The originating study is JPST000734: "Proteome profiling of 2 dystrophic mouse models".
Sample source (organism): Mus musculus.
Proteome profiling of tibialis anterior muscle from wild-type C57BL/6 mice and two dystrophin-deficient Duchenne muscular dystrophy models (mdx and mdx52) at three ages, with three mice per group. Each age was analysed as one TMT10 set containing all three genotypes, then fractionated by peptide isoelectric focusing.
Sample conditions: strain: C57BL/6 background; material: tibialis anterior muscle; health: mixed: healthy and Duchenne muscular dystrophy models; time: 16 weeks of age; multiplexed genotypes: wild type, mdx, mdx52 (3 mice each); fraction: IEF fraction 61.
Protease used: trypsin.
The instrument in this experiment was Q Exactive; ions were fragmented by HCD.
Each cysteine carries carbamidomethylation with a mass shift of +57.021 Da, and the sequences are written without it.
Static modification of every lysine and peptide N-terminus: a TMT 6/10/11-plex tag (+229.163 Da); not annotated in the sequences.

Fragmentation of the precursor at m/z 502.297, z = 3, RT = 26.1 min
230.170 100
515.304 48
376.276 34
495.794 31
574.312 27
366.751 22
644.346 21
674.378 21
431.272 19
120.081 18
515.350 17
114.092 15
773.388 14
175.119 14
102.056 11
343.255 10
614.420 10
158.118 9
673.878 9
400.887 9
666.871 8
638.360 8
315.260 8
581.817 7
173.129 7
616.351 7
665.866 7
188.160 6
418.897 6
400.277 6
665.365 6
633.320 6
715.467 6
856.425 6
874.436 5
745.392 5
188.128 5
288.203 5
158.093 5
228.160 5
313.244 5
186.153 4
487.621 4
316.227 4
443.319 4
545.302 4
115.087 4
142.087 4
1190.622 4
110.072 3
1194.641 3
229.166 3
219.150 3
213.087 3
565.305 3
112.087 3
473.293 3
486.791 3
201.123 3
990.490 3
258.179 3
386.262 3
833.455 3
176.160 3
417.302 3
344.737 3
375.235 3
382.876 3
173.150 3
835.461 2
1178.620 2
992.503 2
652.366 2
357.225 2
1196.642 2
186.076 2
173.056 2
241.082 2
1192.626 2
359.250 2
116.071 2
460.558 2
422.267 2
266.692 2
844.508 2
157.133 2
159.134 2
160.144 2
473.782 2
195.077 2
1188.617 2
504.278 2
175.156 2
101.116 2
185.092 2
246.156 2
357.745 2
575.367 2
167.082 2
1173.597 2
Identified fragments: [(376.28, "y1 +K"), (266.69, "y2²⁺ +R"), (316.23, "y3²⁺ +V"), (366.75, "y4²⁺ +T"), (431.27, "y5²⁺ +E"), (495.79, "y6²⁺ +E"), (581.82, "y8²⁺ +GD"), (343.26, "b1 +L"), (400.28, "b2 +G"), (515.30, "b3 +D"), (644.35, "b4 +E"), (773.39, "b5 +E"), (874.44, "b6 +T"), (565.31, "b8²⁺ +VR"), (359.25, "y1-NH3"), (515.35, "y2-NH3"), (258.18, "y2-NH3²⁺"), (614.42, "y3-NH3"), (715.47, "y4-NH3"), (357.75, "y4-H2O²⁺"), (844.51, "y5-NH3"), (422.27, "y5-H2O²⁺"), (486.79, "y6-H2O²⁺"), (856.43, "b6-H2O"), (315.26, "a1"), (616.35, "a4"), (745.39, "a5"), (357.23, "int TVR"), (102.06, "imm. E"), (112.09, "imm. R-NH3"), (230.17, "cleaved tag")]
Rank 1: LGDEETVRK - high, 99%
Mods: only the fixed ones
Chemical formula: C59[13C]8H115N15[15N]2O21
Intensity explained: 56%
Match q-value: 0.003
Precursor neutral mass: 1503.869 Da
Residues whose order the peaks leave open: none